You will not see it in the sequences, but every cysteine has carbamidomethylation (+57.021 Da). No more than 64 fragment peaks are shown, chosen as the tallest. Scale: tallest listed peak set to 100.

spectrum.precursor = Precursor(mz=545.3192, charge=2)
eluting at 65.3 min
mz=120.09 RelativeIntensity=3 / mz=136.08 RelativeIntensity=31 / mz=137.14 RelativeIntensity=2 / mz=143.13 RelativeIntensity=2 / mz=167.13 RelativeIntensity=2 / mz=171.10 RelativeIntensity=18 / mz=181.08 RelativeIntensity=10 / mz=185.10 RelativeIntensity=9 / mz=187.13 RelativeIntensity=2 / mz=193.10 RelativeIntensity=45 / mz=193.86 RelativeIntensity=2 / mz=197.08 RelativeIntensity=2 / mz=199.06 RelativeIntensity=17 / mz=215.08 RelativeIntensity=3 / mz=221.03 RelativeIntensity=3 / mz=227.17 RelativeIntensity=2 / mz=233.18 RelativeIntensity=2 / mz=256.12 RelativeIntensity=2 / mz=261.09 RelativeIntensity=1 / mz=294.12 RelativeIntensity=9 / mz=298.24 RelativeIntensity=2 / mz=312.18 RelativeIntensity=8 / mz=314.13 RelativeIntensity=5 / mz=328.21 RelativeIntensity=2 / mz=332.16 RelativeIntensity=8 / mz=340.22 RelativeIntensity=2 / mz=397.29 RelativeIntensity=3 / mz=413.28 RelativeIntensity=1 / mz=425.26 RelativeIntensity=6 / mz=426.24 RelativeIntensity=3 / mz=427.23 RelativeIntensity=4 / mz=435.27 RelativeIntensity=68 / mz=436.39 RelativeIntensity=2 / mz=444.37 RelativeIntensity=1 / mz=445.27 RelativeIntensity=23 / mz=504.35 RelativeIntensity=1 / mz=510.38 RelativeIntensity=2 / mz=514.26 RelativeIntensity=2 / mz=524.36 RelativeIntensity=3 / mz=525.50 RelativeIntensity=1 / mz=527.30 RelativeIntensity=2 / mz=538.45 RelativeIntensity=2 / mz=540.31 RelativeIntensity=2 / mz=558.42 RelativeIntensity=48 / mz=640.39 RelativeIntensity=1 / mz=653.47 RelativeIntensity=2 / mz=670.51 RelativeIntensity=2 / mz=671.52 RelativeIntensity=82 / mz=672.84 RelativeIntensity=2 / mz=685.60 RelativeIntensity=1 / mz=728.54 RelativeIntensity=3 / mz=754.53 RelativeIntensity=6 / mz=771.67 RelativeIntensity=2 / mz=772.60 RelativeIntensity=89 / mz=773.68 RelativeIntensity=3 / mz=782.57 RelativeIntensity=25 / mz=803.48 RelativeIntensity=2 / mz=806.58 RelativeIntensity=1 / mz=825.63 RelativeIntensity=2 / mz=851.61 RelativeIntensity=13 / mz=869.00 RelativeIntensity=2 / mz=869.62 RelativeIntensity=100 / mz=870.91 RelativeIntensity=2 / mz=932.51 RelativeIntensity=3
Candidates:
* GYPTLLLFR[+10.0083] (confident, 99%)
Mods: a heavy SILAC label on R9 | Formula: C47[13C]6H82N8[15N]4O12 | Calculated monoisotopic mass: 1088.6258 Da | Bonds covered: 7 of 8 | Observed mass: 1088.624 Da
Labelled peaks: 120.09 -> Imm-F; 136.08 -> Imm-Y; 185.10 -> y1; 193.10 -> a2; 221.03 -> b2; 314.13 -> y2-H2O; 332.16 -> y2; 427.23 -> y3-H2O; 435.27 -> y7(2+); 445.27 -> y3; 558.42 -> y4; 671.52 -> y5; 754.53 -> y6-H2O; 772.60 -> y6; 773.68 -> y6+i; 851.61 -> y7-H2O; 869.62 -> y7

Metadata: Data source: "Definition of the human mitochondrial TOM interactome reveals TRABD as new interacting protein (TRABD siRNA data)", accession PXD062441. The sample was taken from Homo sapiens. Recorded for this sample: strain: HEK293 Flp-In T-REx; material: whole cell lysate; medium: SILAC DMEM high glucose with 10% dialyzed FBS; time: 72 h after siRNA transfection; silac mix: TRABD siRNA versus non-targeting siRNA. The sample was digested using trypsin. Instrument used: Orbitrap Ascend. Fragmentation used: HCD. Fragments were measured at unit resolution, so match them within 0.5 m/z.